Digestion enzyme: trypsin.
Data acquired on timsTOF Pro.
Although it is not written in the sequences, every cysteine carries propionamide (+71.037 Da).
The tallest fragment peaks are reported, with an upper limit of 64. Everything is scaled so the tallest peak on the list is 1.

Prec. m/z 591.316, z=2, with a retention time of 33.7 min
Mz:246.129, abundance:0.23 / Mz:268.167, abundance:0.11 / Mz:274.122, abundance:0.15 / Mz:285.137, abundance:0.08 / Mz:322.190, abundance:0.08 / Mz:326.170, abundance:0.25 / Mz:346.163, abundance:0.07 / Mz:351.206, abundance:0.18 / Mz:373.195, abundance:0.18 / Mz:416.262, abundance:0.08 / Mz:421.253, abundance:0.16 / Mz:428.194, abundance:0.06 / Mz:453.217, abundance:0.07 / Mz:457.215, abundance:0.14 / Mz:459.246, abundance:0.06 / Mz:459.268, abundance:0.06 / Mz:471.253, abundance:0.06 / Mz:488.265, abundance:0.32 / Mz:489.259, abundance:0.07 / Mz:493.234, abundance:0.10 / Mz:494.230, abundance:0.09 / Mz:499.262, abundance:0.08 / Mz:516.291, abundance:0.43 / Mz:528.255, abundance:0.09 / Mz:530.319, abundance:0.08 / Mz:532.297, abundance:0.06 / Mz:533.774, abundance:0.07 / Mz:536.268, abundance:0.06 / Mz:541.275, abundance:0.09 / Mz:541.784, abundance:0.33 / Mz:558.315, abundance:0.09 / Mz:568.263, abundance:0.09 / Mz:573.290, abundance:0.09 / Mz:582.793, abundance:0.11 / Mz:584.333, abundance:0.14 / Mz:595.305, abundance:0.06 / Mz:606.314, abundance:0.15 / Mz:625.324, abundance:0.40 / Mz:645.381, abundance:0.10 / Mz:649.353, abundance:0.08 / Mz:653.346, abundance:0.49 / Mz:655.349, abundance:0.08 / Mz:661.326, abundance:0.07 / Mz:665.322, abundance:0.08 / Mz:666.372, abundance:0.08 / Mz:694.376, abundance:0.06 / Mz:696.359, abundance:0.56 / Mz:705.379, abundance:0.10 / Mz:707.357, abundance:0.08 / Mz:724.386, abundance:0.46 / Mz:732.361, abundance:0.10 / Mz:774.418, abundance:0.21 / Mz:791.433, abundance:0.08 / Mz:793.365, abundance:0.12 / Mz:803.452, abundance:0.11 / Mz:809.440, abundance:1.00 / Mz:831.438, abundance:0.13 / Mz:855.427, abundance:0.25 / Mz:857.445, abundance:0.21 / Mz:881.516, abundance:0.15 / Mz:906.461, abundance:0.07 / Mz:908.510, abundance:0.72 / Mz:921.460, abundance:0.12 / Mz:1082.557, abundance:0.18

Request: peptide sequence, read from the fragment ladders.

From precursor m/z 591.316 and charge 2+, the neutral mass comes to 1180.617 Da.

Take water plus a proton (19.018) as the start and read the y series from the C-terminus:
y 351.206: +332.188 = a stretch of undetermined residues
y 488.265: +137.059 = H
y 625.324: +137.059 = H
y 696.359: +71.035 = A
y 809.440: +113.081 = L/I
y 908.510: +99.070 = V
y 1082.557: +174.047 = C(+71.04)
From: last y ion; to: whole peptide (MH+); difference: 99.07 = V

b ions read from the N-terminal end; the starting point is a proton (1.007):
b2 274.122: +273.115 = a gap (could be C(+71.04) + V, or S + W, in either order)
b3 373.195: +99.073 = V
b 694.376: +321.181 = a stretch of undetermined residues
b 831.438: +137.062 = H
Last b ion to MH+ minus water: 332.18 = a stretch of undetermined residues

The steps fix VCVLAHH[332.188], where a mass stands for residues that they leave open. L = Leu or Ile.

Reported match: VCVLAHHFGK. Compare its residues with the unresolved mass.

Gap 332.188 -> FGK (332.185)
Whole peptide: calculated 1180.618 Da, measured 1180.617.

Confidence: firm, 99%
Peak assignments:
351.206 → y3
488.265 → y4
625.324 → y5
696.359 → y6
809.440 → y7
908.510 → y8
1082.557 → y9
541.784 → y9++
274.122 → b2
373.195 → b3
694.376 → b6
831.438 → b7
246.129 → a2
582.793 → precursor-NH3++
285.137 → internal-HF
322.190 → internal-LAH
346.163 → internal-AHH
459.246 → internal-LAHH
493.234 → internal-AHHF